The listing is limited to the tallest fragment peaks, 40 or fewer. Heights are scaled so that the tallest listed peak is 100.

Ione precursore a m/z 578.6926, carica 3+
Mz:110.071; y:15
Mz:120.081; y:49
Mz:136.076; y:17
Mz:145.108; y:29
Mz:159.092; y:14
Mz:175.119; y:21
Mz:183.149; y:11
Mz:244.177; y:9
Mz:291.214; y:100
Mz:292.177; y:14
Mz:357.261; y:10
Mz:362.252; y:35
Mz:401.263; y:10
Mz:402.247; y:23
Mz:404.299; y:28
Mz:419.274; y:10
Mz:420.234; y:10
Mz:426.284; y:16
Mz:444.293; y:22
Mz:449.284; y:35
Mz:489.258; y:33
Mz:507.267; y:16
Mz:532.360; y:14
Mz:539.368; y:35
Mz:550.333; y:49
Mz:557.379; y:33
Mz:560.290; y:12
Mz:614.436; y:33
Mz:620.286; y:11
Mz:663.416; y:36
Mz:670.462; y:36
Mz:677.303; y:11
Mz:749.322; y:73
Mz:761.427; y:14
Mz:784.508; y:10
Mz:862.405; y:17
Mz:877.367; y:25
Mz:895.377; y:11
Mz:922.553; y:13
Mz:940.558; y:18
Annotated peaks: {"y1 +K[iTRAQ4plex]": 291.214, "y2 +A": 362.252, "y3 +S": 449.284, "y4 +T": 550.333, "y5 +L": 663.416, "b1 +[iTRAQ4plex]-V": 244.177, "b2 +L": 357.261, "b3 +S": 444.293, "b4 +I": 557.379, "b5 +L": 670.462, "b6 +N": 784.508, "b3-H2O": 426.284, "b4-H2O": 539.368, "b8-H2O": 940.558, "whole tag": 145.108}
Match: [iTRAQ4plex]-VLSILNSSILTSAK[iTRAQ4plex]
Confidence: 0.99
Mods: an iTRAQ 4-plex tag on the N-terminus and an iTRAQ 4-plex tag on K14
Formula: C72[13C]6H140N18[15N]2O23
Monoisotopic mass: 1733.0542 Da
Precursor error: +1.0 ppm
Share of listed intensity explained: 48%
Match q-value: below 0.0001
From protein: Spermatogenesis associated 31 subfamily D, member 1D (Spata31d1d, E9Q5W2)
Species: Mus musculus

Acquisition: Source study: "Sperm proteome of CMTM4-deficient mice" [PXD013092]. The sample was taken from Mus musculus. Sample details: material: sperm; itraq mix: Cmtm4 knockout and wild type. The sample was digested using trypsin. Instrument for these spectra: Q Exactive.